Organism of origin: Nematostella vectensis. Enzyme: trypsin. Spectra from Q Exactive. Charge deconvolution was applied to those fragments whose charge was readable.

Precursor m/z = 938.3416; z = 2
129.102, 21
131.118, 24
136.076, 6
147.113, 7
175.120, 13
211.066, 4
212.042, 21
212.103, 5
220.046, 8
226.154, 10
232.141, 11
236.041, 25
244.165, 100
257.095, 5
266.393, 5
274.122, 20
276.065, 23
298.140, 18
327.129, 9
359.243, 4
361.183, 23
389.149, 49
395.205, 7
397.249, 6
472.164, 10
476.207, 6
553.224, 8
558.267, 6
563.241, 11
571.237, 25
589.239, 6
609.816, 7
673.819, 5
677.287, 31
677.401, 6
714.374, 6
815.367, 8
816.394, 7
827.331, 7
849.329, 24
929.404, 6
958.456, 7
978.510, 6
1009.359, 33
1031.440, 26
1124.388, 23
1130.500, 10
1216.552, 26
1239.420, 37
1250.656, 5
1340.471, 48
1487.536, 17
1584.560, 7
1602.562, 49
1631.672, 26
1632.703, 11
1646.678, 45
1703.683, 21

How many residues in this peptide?
16 amino acid residues.

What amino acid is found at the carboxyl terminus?
Arginine (R)

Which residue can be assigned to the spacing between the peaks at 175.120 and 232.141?
Between the peaks lies a gap of 57.021, matching glycine (G), for which the residue mass is 57.021.

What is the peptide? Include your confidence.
{"LC[Carbamidomethyl]DFTDDC[Carbamidomethyl]GDNSDEGR": 0.99}

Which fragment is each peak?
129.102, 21 [n/a]
131.118, 24 [n/a]
136.076, 6 [n/a]
147.113, 7 [n/a]
175.120, 13 [y1]
211.066, 4 [n/a]
212.042, 21 [n/a]
212.103, 5 [n/a]
220.046, 8 [n/a]
226.154, 10 [n/a]
232.141, 11 [y2]
236.041, 25 [n/a]
244.165, 100 [n/a]
257.095, 5 [n/a]
266.393, 5 [n/a]
274.122, 20 [b2]
276.065, 23 [C[Carbamidomethyl]D internal]
298.140, 18 [n/a]
327.129, 9 [n/a]
359.243, 4 [n/a]
361.183, 23 [y3]
389.149, 49 [b3]
395.205, 7 [n/a]
397.249, 6 [n/a]
472.164, 10 [n/a]
476.207, 6 [y4]
553.224, 8 [n/a]
558.267, 6 [n/a]
563.241, 11 [y5]
571.237, 25 [n/a]
589.239, 6 [n/a]
609.816, 7 [n/a]
673.819, 5 [n/a]
677.287, 31 [y6]
677.401, 6 [n/a]
714.374, 6 [n/a]
815.367, 8 [n/a]
816.394, 7 [n/a]
827.331, 7 [n/a]
849.329, 24 [y8]
929.404, 6 [n/a]
958.456, 7 [n/a]
978.510, 6 [n/a]
1009.359, 33 [y9]
1031.440, 26 [n/a]
1124.388, 23 [y10]
1130.500, 10 [n/a]
1216.552, 26 [n/a]
1239.420, 37 [y11]
1250.656, 5 [n/a]
1340.471, 48 [y12]
1487.536, 17 [y13]
1584.560, 7 [y14-H2O]
1602.562, 49 [y14]
1631.672, 26 [n/a]
1632.703, 11 [n/a]
1646.678, 45 [n/a]
1703.683, 21 [n/a]

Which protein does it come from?
MAM and LDL-receptor class A domain-containing protein (NEMVEDRAFT_v1g239043, A7RL31), residues 2135 to 2150.

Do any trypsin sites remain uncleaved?
None.

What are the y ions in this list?
y1, y2, y3, y4, y5, y6, y8, y9, y10, y11, y12, y13 and y14.

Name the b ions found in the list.
b2 and b3.